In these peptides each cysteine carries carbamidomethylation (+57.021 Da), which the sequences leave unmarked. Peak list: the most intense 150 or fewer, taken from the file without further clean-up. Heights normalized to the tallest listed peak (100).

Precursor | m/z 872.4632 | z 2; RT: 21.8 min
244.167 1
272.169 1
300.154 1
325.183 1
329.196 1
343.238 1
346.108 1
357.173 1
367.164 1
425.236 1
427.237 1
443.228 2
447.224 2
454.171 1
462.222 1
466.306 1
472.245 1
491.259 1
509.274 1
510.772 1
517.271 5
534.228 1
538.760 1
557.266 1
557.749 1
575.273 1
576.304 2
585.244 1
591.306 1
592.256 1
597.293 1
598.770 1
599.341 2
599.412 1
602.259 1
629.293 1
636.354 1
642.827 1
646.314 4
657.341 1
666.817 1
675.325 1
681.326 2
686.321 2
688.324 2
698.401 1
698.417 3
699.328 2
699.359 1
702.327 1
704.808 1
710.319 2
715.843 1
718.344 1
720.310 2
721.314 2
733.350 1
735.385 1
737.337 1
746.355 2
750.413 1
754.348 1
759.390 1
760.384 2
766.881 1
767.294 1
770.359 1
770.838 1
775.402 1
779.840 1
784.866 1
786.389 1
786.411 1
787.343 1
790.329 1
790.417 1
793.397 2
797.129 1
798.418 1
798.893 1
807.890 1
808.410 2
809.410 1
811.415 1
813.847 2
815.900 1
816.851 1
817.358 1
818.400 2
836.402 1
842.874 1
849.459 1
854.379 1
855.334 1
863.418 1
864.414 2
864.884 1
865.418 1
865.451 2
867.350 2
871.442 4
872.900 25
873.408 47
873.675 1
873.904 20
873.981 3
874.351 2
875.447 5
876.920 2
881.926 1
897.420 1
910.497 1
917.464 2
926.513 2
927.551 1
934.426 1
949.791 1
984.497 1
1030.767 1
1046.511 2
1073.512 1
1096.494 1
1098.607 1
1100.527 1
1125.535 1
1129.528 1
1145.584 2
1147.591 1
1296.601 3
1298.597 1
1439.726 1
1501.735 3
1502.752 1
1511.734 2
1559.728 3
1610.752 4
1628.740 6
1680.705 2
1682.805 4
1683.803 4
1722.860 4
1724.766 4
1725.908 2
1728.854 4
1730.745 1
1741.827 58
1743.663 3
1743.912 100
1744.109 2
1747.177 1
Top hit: KLLEDVEVATEPTGSR
Assignment confidence: 90%
Modifications: none; Chemical formula: C74H126N20O28; Error: +3.9 ppm; Bond coverage: 7 of 15; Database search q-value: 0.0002; Protein: Immunoglobulin-binding protein 1 (Igbp1, Q61249); Observed mass: 1742.912 Da; Residues the ladder does not order: L2-D5, A9-T10, P12-R16
Assignments:
466.306  b4-H2O
517.271  y5
599.341  b5
629.293  y6-NH3
646.314  y6
686.321  y13-H2O²⁺
698.401  b6
808.410  y15²⁺
818.400  y8
917.464  y9
926.513  b8
1046.511  y10
1098.607  b10
1145.584  y11
1743.912  p

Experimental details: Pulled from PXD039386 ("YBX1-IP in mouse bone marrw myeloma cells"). Derived from Mus musculus. Cell lysis, YBX1 immunoprecipitation, SDS-PAGE, in-gel reduction (DTT), alkylation (iodoacetamide) and trypsin digestion, peptide extraction with acetonitrile/formic acid; LC-MS/MS on Q Exactive HF. The sample: material: bone marrow myeloma cells; treatment: immunoprecipitation with anti-YBX1 antibody; extract: YBX1 immunoprecipitate, in-gel trypsin digest. The digest was prepared with trypsin. These are CID spectra acquired on Q Exactive HF.